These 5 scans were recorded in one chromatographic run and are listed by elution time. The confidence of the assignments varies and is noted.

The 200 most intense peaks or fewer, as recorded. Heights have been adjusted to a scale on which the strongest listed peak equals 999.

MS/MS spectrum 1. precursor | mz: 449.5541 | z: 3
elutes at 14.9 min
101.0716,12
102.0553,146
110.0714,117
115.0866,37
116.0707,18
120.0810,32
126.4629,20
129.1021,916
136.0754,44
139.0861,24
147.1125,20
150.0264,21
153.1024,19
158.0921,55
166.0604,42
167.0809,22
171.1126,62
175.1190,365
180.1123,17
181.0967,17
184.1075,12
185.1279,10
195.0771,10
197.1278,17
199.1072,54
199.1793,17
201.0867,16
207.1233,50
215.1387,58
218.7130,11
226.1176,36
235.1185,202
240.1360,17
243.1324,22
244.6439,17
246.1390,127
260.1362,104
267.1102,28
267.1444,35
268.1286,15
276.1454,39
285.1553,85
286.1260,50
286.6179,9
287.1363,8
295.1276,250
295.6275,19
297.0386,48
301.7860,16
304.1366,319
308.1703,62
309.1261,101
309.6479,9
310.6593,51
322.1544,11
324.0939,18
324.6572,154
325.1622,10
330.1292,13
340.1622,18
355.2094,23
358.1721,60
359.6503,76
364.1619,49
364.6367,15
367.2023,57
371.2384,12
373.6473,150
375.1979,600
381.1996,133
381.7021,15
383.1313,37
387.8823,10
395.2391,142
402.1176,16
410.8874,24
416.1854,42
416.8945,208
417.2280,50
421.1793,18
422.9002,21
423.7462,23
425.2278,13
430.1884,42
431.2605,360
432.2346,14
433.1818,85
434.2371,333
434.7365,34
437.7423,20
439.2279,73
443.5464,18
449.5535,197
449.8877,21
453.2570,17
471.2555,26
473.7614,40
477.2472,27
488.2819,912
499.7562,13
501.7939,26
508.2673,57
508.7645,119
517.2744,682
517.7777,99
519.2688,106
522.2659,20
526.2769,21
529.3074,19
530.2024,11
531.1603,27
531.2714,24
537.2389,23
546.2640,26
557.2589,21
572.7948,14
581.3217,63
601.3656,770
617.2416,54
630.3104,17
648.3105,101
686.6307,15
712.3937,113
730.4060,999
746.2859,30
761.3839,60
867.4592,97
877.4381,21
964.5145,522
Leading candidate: SKS[Phospho]PHELLAER
Confidence: 99%
Source protein: UspA domain-containing protein (SMACR_03442, A0A8S8ZM92)
Fragment assignments:
m/z 102.0553: imm E
m/z 110.0714: imm H
m/z 158.0921: y_1-NH3
m/z 175.1190: y_1
m/z 185.1279: internal LA
m/z 199.1072: b_2-NH3
m/z 201.0867: internal AE
m/z 207.1233: internal PH-CO
m/z 215.1387: internal EL-CO
m/z 235.1185: internal PH
m/z 243.1324: internal EL
m/z 244.6439: y_4++
m/z 260.1362: b_5-H3PO4++
m/z 267.1102: internal HE
m/z 285.1553: b_3-H3PO4
m/z 287.1363: y_2-NH3
m/z 309.1261: b_5++
m/z 324.6572: b_6-H3PO4++
m/z 325.1622: b_6-H3PO4++ isotope
m/z 358.1721: y_3-NH3
m/z 364.1619: internal PHE
m/z 364.6367: b_6-H2O++
m/z 373.6473: b_6++
m/z 375.1979: y_3
m/z 381.1996: b_7-H3PO4++
m/z 381.7021: b_7-H3PO4++ isotope
m/z 383.1313: b_3
m/z 402.1176: internal S[Phospho]PH
m/z 416.8945: parent-H3PO4+++
m/z 417.2280: parent-H3PO4+++ isotope
m/z 421.1793: b_7-H2O++
m/z 425.2278: y_7-H2O++
m/z 430.1884: b_7++
m/z 434.2371: y_7++
m/z 434.7365: y_7++ isotope
m/z 437.7423: b_8-H3PO4++
m/z 443.5464: parent-H2O+++
m/z 449.5535: parent+++
m/z 449.8877: parent+++ isotope
m/z 471.2555: y_4-NH3
m/z 473.7614: y_8-H2O++
m/z 477.2472: internal PHEL
m/z 488.2819: y_4
m/z 517.2744: y_9-H3PO4++
m/z 517.7777: y_9-H3PO4++ isotope
m/z 519.2688: b_5-H3PO4
m/z 531.1603: internal S[Phospho]PHE
m/z 557.2589: y_9-H2O++
m/z 581.3217: y_10-H3PO4++
m/z 601.3656: y_5
m/z 617.2416: b_5
m/z 630.3104: y_10++
m/z 648.3105: b_6-H3PO4
m/z 712.3937: y_6-H2O
m/z 730.4060: y_6
m/z 746.2859: b_6
m/z 761.3839: b_7-H3PO4
m/z 867.4592: y_7
m/z 964.5145: y_8

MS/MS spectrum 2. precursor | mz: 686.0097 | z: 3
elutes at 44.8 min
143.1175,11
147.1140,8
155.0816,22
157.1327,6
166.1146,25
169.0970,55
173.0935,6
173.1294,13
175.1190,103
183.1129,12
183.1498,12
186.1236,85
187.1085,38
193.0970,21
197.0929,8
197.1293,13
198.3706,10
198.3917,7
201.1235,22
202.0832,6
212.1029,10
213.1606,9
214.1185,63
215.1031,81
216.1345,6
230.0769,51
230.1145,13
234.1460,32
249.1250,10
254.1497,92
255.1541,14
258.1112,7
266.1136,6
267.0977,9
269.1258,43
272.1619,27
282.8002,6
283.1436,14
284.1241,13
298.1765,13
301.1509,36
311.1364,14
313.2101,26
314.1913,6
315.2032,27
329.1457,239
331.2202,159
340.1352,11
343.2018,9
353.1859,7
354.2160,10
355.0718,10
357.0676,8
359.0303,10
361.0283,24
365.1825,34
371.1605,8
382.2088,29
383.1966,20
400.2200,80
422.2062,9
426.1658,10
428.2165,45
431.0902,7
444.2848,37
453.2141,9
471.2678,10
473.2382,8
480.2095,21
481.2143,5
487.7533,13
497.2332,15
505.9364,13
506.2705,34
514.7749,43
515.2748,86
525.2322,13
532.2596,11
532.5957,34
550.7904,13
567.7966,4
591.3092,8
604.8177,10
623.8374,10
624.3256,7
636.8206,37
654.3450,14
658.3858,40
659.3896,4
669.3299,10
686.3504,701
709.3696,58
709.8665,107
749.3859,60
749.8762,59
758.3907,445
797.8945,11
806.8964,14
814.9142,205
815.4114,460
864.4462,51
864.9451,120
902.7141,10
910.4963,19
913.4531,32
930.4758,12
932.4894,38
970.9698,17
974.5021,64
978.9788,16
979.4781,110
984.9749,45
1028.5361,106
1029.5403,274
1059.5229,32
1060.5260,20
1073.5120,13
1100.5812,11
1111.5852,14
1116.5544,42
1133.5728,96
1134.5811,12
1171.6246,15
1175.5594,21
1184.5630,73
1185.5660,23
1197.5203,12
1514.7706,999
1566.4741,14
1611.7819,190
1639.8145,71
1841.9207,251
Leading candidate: VDNVNPGNLGPIQEYDRR
Confidence: 99%
Source protein: AFG1 protein (SMACR_01124, A0A8S8ZM56) | Peptide ends: one end was not made by the enzyme
Fragment assignments:
m/z 155.0816: internal PG
m/z 166.1146: y_2++
m/z 175.1190: y_1
m/z 186.1236: internal NV-CO
m/z 187.1085: a_2
m/z 197.0929: b_2-H2O
m/z 202.0832: internal DN-CO
m/z 212.1029: internal NP
m/z 214.1185: internal NV
m/z 215.1031: b_2
m/z 230.0769: internal DN
m/z 230.1145: internal QE-CO
m/z 258.1112: internal QE
m/z 269.1258: internal NPG
m/z 301.1509: a_3
m/z 311.1364: b_3-H2O
m/z 313.2101: y_2-H2O
m/z 314.1913: y_2-NH3
m/z 329.1457: b_3
m/z 331.2202: y_2
m/z 382.2088: internal PGNL
m/z 400.2200: a_4
m/z 428.2165: b_4
m/z 525.2322: b_5-NH3
m/z 591.3092: y_4-H2O
m/z 623.8374: y_10++
m/z 709.3696: y_12++
m/z 749.3859: y_13-NH3++
m/z 814.9142: y_14++
m/z 864.4462: y_15++
m/z 978.9788: y_17++
m/z 1059.5229: b_11-H2O
m/z 1060.5260: b_11-H2O isotope
m/z 1116.5544: y_9-NH3
m/z 1133.5728: y_9
m/z 1134.5811: y_9 isotope
m/z 1514.7706: y_13
m/z 1611.7819: y_14-NH3
m/z 1841.9207: y_16

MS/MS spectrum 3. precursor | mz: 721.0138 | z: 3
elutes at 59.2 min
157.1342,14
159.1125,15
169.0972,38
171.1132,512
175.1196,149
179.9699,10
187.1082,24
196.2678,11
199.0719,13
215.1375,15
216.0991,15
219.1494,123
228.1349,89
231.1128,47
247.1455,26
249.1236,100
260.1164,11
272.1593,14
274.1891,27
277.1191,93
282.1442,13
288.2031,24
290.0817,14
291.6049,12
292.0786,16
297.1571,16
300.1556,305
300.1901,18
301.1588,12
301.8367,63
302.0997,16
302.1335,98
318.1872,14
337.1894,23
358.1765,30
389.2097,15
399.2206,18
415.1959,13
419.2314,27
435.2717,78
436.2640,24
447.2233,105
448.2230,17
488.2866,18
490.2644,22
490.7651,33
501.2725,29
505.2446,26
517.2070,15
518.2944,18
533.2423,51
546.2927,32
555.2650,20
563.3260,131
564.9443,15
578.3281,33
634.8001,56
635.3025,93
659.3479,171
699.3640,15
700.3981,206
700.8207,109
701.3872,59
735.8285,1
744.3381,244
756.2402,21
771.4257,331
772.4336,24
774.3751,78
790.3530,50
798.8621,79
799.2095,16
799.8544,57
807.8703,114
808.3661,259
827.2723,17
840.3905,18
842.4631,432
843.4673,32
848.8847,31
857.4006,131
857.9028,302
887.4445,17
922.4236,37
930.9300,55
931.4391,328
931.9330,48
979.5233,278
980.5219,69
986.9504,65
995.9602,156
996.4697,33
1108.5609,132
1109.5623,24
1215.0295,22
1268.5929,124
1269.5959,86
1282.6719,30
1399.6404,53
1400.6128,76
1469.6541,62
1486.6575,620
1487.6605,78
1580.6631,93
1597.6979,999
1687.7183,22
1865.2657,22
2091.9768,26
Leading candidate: GLEFVQSMC[Carbamidomethyl]EHAAHQFLR via the M+1 peak
Confidence: 98%
Source protein: Uncharacterized protein (SMACR_07382, A0A8S8ZNN9)
Fragment assignments:
m/z 171.1132: b_2
m/z 175.1196: y_1
m/z 216.0991: internal QS
m/z 219.1494: internal FV-CO
m/z 228.1349: internal VQ
m/z 247.1455: internal FV
m/z 249.1236: internal EF-CO
m/z 272.1593: a_3
m/z 277.1191: internal EF
m/z 282.1442: b_3-H2O
m/z 288.2031: y_2
m/z 290.0817: internal C[Carbamidomethyl]E
m/z 292.0786: internal MC[Carbamidomethyl]
m/z 300.1556: b_3
m/z 301.1588: b_3 isotope
m/z 419.2314: a_4
m/z 435.2717: y_3
m/z 447.2233: b_4
m/z 448.2230: b_4 isotope
m/z 490.2644: y_8++
m/z 490.7651: y_8++ isotope
m/z 518.2944: a_5
m/z 546.2927: b_5
m/z 563.3260: y_4
m/z 634.8001: y_10++
m/z 635.3025: y_10++ isotope
m/z 700.3981: y_5
m/z 771.4257: y_6
m/z 772.4336: y_6 isotope
m/z 790.3530: b_14-H2O++
m/z 798.8621: y_13-H2O++
m/z 807.8703: y_13++
m/z 808.3661: y_13++ isotope
m/z 842.4631: y_7
m/z 843.4673: y_7 isotope
m/z 848.8847: y_14-NH3++
m/z 857.4006: y_14++
m/z 857.9028: y_14++ isotope
m/z 922.4236: y_15-NH3++
m/z 930.9300: y_15++
m/z 931.4391: y_15++ isotope
m/z 931.9330: y_15++ 2nd isotope
m/z 979.5233: y_8
m/z 980.5219: y_8 isotope
m/z 986.9504: y_16-NH3++
m/z 1108.5609: y_9
m/z 1109.5623: y_9 isotope
m/z 1268.5929: y_10
m/z 1269.5959: y_10 isotope
m/z 1399.6404: y_11
m/z 1469.6541: y_12-NH3
m/z 1486.6575: y_12
m/z 1487.6605: y_12 isotope
m/z 1580.6631: b_14-NH3
m/z 1597.6979: b_14

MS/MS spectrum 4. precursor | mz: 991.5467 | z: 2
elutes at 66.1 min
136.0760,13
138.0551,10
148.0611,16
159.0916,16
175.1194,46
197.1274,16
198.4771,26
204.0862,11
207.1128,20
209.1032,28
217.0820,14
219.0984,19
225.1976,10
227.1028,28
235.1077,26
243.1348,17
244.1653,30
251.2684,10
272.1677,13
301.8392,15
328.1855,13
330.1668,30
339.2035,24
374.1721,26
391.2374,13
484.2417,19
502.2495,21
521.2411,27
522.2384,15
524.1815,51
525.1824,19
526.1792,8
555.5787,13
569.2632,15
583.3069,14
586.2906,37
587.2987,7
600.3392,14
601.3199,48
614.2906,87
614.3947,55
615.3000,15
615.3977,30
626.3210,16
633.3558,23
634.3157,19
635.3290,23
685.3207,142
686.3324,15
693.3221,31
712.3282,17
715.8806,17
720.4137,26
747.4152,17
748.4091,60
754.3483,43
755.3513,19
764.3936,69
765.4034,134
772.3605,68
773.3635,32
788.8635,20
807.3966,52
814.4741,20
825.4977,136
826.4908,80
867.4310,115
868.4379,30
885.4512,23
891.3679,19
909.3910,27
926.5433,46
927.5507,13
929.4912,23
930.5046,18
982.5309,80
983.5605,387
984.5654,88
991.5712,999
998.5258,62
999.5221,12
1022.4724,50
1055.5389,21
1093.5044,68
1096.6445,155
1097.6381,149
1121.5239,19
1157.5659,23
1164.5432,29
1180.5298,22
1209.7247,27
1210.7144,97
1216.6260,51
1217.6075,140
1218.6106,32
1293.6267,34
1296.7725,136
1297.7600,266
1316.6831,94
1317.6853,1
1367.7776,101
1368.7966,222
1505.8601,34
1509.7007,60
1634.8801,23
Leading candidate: SFLEHASLLGTPAAVQIAR via the M+1 peak
Confidence: 99%
Source protein: FAD dependent oxidoreductase domain-containing protein (SMACR_00713, A0A8S8ZWU7)
Fragment assignments:
m/z 175.1194: y_1
m/z 207.1128: a_2
m/z 235.1077: b_2
m/z 339.2035: internal PAAV
m/z 614.2906: b_5
m/z 685.3207: b_6
m/z 754.3483: b_7-H2O
m/z 755.3513: b_7-H2O isotope
m/z 772.3605: b_7
m/z 773.3635: b_7 isotope
m/z 825.4977: y_8
m/z 867.4310: b_8-H2O
m/z 868.4379: b_8-H2O isotope
m/z 885.4512: b_8
m/z 926.5433: y_9
m/z 927.5507: y_9 isotope
m/z 982.5309: parent-NH3++
m/z 983.5605: y_10
m/z 984.5654: y_10 isotope
m/z 998.5258: b_9
m/z 999.5221: b_9 isotope
m/z 1055.5389: b_10
m/z 1096.6445: y_11
m/z 1209.7247: y_12
m/z 1296.7725: y_13
m/z 1367.7776: y_14

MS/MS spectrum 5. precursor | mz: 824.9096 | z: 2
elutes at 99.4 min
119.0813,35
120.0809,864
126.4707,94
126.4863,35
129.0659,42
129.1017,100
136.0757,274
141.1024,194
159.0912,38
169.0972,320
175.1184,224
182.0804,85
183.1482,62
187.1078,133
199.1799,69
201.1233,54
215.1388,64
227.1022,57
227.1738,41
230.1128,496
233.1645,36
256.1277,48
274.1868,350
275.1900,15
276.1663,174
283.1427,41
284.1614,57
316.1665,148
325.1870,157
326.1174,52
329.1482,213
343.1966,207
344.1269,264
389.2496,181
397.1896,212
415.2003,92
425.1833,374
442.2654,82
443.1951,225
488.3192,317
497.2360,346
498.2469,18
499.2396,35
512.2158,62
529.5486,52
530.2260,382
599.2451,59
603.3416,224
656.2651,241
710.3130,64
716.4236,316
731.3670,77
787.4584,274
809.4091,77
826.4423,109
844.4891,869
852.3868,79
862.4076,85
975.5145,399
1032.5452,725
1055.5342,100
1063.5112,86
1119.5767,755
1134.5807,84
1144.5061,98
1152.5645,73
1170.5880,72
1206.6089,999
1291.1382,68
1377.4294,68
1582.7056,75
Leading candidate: C[Pyro-carbamidomethyl]LSVSSGMGALDVITR
Confidence: 70%
Fragment assignments:
m/z 129.0659: internal GA
m/z 169.0972: internal SV-H2O
m/z 175.1184: y_1
m/z 187.1078: internal SV
m/z 201.1233: internal LS
m/z 215.1388: internal IT
m/z 276.1663: y_2
m/z 326.1174: b_3-H2O
m/z 344.1269: b_3
m/z 389.2496: y_3
m/z 415.2003: a_4
m/z 425.1833: b_4-H2O
m/z 443.1951: b_4
m/z 488.3192: y_4
m/z 512.2158: b_5-H2O
m/z 530.2260: b_5
m/z 599.2451: b_6-H2O
m/z 603.3416: y_5
m/z 656.2651: b_7-H2O
m/z 716.4236: y_6
m/z 787.4584: y_7
m/z 844.4891: y_8
m/z 975.5145: y_9
m/z 1032.5452: y_10
m/z 1119.5767: y_11
m/z 1206.6089: y_12

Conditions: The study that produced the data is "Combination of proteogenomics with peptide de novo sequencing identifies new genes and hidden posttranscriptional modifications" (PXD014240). The biological material was derived from Sordaria macrospora. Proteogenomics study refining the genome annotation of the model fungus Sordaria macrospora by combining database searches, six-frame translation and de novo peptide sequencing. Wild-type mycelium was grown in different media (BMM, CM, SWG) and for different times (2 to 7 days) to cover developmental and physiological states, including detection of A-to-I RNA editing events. Cleaved with trypsin.